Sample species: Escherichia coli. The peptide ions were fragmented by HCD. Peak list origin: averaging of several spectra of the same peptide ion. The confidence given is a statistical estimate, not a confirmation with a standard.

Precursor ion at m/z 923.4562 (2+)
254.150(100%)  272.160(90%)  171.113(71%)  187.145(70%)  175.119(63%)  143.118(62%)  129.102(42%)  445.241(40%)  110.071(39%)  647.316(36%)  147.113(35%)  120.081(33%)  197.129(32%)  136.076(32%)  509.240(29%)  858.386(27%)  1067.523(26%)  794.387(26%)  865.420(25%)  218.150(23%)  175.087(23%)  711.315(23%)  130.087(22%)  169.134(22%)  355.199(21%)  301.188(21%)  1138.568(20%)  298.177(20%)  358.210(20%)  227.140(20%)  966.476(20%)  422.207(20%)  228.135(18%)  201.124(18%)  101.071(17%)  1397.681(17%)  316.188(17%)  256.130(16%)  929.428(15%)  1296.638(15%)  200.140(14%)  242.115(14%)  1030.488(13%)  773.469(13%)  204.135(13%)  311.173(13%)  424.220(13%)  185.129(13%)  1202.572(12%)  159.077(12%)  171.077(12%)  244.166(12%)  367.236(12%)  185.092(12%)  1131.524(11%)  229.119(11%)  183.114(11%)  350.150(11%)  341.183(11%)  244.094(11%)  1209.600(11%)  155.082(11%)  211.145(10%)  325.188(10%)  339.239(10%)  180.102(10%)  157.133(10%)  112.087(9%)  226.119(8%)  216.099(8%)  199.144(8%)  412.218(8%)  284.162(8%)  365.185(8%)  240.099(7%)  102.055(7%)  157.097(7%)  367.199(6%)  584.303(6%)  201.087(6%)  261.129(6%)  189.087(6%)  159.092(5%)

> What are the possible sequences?
GITITSAATTAFW(ox)SGM(ox)AK, 0.99

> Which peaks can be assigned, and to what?
b3-18 at 254.15, b3 at 272.16, b2 at 171.11, a2 at 143.12, y1-18 at 129.10, y5-64 at 445.24, y6-64 at 647.32, y1 at 147.11, Imm-F at 120.08, y5 at 509.24, y7 at 858.39, y10-64 at 1067.52, y7-64 at 794.39, y8-64 at 865.42, y2 at 218.15, y6 at 711.32, y1-17 at 130.09, y3-64 at 301.19, y11-64 at 1138.57, internal TIT-18 at 298.18, y4-64 at 358.21, y9-64 at 966.48, y4 at 422.21, y2-17 at 201.12, y14-64 at 1397.68, internal TIT at 316.19, y8 at 929.43, y13-64 at 1296.64, y2-18 at 200.14, y11 at 1202.57, a3 at 244.17, b4-18 at 367.24, y10 at 1131.52, y12-64 at 1209.60, y3 at 365.19, Imm-W at 159.09

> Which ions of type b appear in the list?
b2 and b3.

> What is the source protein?
Elongation factor G (fusA, P0A6M8), residues 60 to 77.

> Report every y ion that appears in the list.
y1, y2, y3, y4, y5, y6, y7, y8, y10 and y11.